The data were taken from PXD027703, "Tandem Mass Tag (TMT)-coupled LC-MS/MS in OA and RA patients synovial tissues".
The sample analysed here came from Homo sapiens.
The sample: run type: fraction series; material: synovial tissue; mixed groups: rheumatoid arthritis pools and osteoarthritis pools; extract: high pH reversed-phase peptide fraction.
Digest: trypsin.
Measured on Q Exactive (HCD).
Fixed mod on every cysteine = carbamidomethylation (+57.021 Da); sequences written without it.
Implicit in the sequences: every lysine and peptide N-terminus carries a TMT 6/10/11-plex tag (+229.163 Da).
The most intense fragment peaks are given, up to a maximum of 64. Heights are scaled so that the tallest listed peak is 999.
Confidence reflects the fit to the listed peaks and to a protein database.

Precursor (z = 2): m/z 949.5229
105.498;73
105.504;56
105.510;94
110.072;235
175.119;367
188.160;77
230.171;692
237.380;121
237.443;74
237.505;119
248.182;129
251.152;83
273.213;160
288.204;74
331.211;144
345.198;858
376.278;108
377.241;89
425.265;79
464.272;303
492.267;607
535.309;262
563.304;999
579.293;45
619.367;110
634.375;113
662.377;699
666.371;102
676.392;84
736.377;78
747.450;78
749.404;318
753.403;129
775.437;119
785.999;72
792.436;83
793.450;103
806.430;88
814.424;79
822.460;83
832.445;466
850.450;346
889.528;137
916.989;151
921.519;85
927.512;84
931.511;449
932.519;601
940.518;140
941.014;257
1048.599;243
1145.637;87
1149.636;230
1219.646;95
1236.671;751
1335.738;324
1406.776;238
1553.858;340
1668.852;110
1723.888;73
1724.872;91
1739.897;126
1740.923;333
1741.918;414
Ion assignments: 563.30 b3 | 345.20 b1 | 1236.67 y12 | 662.38 b4 | 230.17 tag ion | 492.27 b2 | 832.45 b6-H2O | 931.51 b7-H2O | 175.12 y1 | 850.45 b6 | 1553.86 y15 | 1335.74 y13 | 749.40 b5 | 464.27 a2 | 535.31 a3 | 941.01 precursor-NH3^2 | 1048.60 y10 | 1406.78 y14 | 110.07 imm. H | 1149.64 y11 | 940.52 precursor-H2O^2 | 753.40 y7 | 634.38 a4 | 666.37 y6 | 1219.65 y12-NH3 | 1145.64 b9 | 251.15 internal HL | 822.46 a6 | 425.27 y3 | 736.38 y7-NH3 | 288.20 y2
Suggested sequence: DFAVSTVPVSGPSHLR
Probability correct: 0.98
PTMs: only the fixed ones
Precursor error: +2.7 ppm
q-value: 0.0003